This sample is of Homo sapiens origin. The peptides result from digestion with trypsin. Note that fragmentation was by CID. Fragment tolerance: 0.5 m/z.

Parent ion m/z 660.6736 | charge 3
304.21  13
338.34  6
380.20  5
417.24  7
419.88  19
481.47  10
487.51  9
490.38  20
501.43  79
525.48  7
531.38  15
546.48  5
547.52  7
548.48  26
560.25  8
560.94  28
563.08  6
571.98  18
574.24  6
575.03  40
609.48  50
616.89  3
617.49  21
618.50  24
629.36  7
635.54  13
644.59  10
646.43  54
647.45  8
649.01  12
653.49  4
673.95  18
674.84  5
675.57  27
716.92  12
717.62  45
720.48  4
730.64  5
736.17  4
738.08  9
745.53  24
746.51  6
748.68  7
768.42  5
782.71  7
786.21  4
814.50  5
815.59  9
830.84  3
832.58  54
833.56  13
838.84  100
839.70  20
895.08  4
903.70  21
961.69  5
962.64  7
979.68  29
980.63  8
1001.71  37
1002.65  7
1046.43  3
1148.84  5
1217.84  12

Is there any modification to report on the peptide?
Yes, it is modified: a TMTpro tag on the N-terminus.

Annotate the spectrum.
304.21 → y2 +ER
531.38 → y4 +NL
646.43 → y5 +D
745.53 → y6 +V
832.58 → y7 +S
979.68 → y8 +F
490.38 → y8++
571.98 → y9++ +Y
653.49 → y10++ +Y
546.48 → b2 +(+304.21)-QI
675.57 → b3 +E
419.88 → b4++ +Y
1001.71 → b5 +Y
501.43 → b5++
1148.84 → b6 +F
575.03 → b6++
618.50 → b7++ +S
782.71 → b10++ +VDN
838.84 → b11++ +L
903.70 → b12++ +E
629.36 → y5-NH3
962.64 → y8-NH3
481.47 → y8-H2O++
644.59 → y10-H2O++
609.48 → b7-H2O++
647.45 → y5 13C
746.51 → y6 13C
833.56 → y7 13C
980.63 → y8 13C
1002.65 → b5 13C

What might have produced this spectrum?
  (+304.21)-QIEYYFSVDNLER (99%)

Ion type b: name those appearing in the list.
b2, b3, b4, b5, b6, b7, b10, b11 and b12.

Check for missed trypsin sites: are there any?
Zero missed sites.